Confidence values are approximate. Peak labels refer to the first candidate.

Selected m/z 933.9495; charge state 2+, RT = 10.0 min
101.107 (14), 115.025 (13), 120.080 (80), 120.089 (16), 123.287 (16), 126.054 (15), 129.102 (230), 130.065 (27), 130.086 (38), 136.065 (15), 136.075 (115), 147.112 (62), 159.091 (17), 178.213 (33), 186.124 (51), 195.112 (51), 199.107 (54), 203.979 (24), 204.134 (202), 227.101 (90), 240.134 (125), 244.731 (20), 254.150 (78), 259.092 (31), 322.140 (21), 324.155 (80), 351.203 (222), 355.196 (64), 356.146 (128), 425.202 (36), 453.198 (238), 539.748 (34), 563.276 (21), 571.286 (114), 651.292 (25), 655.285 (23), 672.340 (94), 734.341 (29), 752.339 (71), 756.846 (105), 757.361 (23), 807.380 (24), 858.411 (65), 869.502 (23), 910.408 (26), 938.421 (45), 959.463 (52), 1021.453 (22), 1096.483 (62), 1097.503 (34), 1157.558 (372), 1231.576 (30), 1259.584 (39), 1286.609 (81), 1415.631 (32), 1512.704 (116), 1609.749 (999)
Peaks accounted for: 147.112 -> y(1) +K; 204.134 -> y(2) +G; 351.203 -> y(3) +F; 571.286 -> y(5) +GY; 672.340 -> y(6) +T; 858.411 -> y(7) +W; 959.463 -> y(8) +T; 1157.558 -> y(10) +PT; 1286.609 -> y(11) +E; 1415.631 -> y(12) +E; 1512.704 -> y(13) +P; 756.846 -> y(13)(2+); 1609.749 -> y(14) +P; 355.196 -> b(3) +EKP; 807.380 -> b(7); 129.102 -> y(1)-H2O; 130.086 -> y(1)-NH3; 186.124 -> y(2)-H2O; 240.134 -> b(2)-H2O; 563.276 -> b(5)-H2O; 195.112 -> int. PP; 199.107 -> int. PT; 227.101 -> int. PE; 259.092 -> int. EE; 322.140 -> int. TGY; 324.155 -> int. PPE; 356.146 -> int. PEE; 453.198 -> int. PPEE; 651.292 -> int. PPEEPT; 101.107 -> immonium K; 120.080 -> immonium F; 136.075 -> immonium Y; 159.091 -> immonium W
Putative IDs:
#1 EKPPEEPTTWTGYFGK [99%]
Modifications: none; Explained intensity: 84%; Backbone bonds with an ion: 13 of 15; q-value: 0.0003; Precursor neutral mass: 1865.884 Da; Stretches of unproven order: E1-K2, G12-Y13

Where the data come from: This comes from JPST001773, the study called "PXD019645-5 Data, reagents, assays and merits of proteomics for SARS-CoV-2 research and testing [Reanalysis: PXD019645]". The peptides come from proteins digested with trypsin. For these measurements the instrument was Orbitrap Fusion Lumos.